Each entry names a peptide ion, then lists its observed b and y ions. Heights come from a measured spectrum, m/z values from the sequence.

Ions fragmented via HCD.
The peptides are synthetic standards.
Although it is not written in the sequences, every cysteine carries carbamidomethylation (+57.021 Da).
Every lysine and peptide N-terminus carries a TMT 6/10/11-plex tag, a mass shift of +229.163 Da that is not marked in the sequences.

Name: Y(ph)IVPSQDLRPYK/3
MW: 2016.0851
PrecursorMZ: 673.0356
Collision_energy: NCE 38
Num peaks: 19
318.700 6 y3²⁺
376.276 8 y1
396.750 3 y4²⁺
453.292 100 y5²⁺
473.200 9 b1
510.806 2 y6²⁺
539.339 3 y2
574.835 1 y7²⁺
586.284 12 b2
618.351 1 y8²⁺
636.392 29 y3
666.877 17 y9²⁺
685.352 30 b3
691.358 6 b9²⁺
716.411 3 y10²⁺
772.954 3 y11²⁺
905.577 2 y5
1112.523 12 b7
1332.747 3 y9

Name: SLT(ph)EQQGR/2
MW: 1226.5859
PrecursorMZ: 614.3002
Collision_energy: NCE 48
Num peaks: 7
175.119 100 y1
232.140 29 y2
317.202 90 b1
360.199 15 y3
430.286 39 b2
488.258 46 y4
617.300 17 y5

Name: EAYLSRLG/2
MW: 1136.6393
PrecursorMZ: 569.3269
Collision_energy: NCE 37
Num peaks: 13
189.123 22 y2
345.224 5 y3
359.213 40 b1
430.250 41 b2
432.257 11 y4
475.269 76 b6²⁺
531.811 6 b7²⁺
545.341 12 y5
593.313 100 b3
706.397 60 b4
708.404 19 y6
779.441 49 y7
793.429 24 b5

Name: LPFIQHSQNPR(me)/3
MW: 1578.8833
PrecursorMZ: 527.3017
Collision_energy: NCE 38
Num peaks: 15
189.135 44 y1
286.187 17 y2
343.254 77 b1
376.694 22 y6²⁺
400.230 7 y3
440.307 9 b2
483.292 5 b6²⁺
526.808 32 b7²⁺
528.289 26 y4
587.375 100 b3
615.321 81 y5
700.460 44 b4
752.380 50 y6
828.518 27 b5
880.438 15 y7

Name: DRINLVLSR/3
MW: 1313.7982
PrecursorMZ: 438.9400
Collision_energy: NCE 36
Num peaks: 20
175.119 79 y1
251.153 33 b2²⁺
262.151 27 y2
345.197 15 b1
351.219 3 y6²⁺
364.716 33 b4²⁺
375.235 100 y3
407.761 24 y7²⁺
421.258 48 b5²⁺
470.793 79 b6²⁺
474.303 76 y4
485.811 36 y8²⁺
527.335 39 b7²⁺
570.851 27 b8²⁺
587.388 36 y5
701.430 33 y6
728.425 3 b4
814.515 21 y7
841.509 9 b5
940.578 12 b6

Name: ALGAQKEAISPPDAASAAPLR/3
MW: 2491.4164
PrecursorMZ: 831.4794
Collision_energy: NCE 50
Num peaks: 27
175.119 77 y1
193.132 2 y3²⁺
288.203 4 y2
301.207 100 b1
385.256 31 y3
414.291 40 b2
456.293 17 y4
471.313 57 b3
527.330 12 y5
542.350 41 b4
578.858 57 b7²⁺
614.377 53 b8²⁺
670.409 37 b5
670.919 10 b9²⁺
685.399 12 y7
714.435 12 b10²⁺
756.436 90 y8
871.463 14 y9
968.516 18 y10
1027.666 6 b6
1065.569 21 y11
1152.601 12 y12
1156.709 12 b7
1227.746 5 b8
1265.685 4 y13
1336.722 5 y14
1465.765 2 y15

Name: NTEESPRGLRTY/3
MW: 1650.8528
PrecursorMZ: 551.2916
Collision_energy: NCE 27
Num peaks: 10
182.081 17 y1
283.129 8 y2
445.261 8 b2
475.264 100 y8²⁺
539.786 100 y9²⁺
574.303 75 b3
609.336 17 y5
654.831 8 y11²⁺
703.346 83 b4
790.378 17 b5